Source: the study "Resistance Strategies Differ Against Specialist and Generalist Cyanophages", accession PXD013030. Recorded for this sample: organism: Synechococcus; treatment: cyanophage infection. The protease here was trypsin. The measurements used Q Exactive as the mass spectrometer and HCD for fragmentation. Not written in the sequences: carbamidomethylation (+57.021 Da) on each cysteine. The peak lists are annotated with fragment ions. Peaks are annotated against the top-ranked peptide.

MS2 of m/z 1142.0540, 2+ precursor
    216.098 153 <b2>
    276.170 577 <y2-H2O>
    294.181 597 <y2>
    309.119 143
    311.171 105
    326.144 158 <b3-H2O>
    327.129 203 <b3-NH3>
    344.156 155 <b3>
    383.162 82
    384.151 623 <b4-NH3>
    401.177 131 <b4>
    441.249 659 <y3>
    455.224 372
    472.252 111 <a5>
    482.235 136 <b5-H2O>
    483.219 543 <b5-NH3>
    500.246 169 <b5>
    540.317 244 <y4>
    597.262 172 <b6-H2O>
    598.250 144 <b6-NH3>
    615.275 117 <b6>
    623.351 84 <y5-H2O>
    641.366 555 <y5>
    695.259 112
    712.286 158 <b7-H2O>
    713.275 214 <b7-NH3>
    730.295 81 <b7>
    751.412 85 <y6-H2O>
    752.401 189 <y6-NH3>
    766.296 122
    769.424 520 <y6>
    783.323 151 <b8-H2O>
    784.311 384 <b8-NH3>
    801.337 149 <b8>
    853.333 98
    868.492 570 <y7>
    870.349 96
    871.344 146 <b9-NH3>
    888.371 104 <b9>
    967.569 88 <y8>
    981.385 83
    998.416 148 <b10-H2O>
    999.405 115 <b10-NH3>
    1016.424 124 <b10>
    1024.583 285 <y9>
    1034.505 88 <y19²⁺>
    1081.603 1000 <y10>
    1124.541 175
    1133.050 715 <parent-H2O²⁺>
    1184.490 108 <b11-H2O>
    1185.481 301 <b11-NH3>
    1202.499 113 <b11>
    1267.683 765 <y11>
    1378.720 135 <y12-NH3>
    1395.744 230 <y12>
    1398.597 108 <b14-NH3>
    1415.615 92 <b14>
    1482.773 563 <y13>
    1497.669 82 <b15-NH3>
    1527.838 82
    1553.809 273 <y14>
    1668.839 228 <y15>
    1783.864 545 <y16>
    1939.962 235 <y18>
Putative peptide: QSQGVDDASQWGGVVQTVFKF
Confidence in the match: confident
Not ruled out: none in contention
Elemental formula: C102H151N27O33
Monoisotopic mass: 2282.0968 Da
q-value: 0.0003
Precursor neutral mass: 2282.093 Da
Residues the ladder does not order: Q1-S2, K20-F21